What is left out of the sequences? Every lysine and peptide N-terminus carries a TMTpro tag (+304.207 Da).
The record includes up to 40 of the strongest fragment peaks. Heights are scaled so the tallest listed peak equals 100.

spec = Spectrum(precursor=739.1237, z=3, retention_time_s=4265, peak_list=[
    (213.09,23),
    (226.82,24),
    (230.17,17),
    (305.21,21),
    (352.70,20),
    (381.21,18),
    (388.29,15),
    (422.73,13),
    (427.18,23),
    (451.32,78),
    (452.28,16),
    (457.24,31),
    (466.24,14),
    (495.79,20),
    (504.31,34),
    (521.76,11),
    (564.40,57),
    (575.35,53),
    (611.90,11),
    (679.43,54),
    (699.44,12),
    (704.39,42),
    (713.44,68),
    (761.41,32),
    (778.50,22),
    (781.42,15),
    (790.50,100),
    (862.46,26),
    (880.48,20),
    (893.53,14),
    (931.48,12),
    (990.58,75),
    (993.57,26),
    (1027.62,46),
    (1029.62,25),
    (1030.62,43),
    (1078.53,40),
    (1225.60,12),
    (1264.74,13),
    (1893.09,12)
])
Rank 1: FGANSVLKPEIK
Reliability: very strong
Theoretical neutral mass: 2214.3558 Da
Backbone bonds with an ion: 7 of 11
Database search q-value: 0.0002
Neutral mass: 2214.349 Da
Order taken from the database: G2-S5, P9-E10
Identified fragments:
451.32: y1
564.40: y2
790.50: y4
611.90: y5++
452.28: b1
781.42: b5
880.48: b6
993.57: b7
713.44: b8++
305.21: tag ion
Probable second peptide in the scan: GAAAEGTSEFPDVDLK, charge 3, m/z 739.06; its peaks: b3 504.31, b4 575.35, y3 679.43, b5 704.39, b6 761.41, y4 778.50, b7 862.46, y5 893.53, y6 990.58, b9 1078.53, b10 1225.60

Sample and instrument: Peptides were generated by digestion with trypsin. Instrument | Orbitrap Fusion Lumos.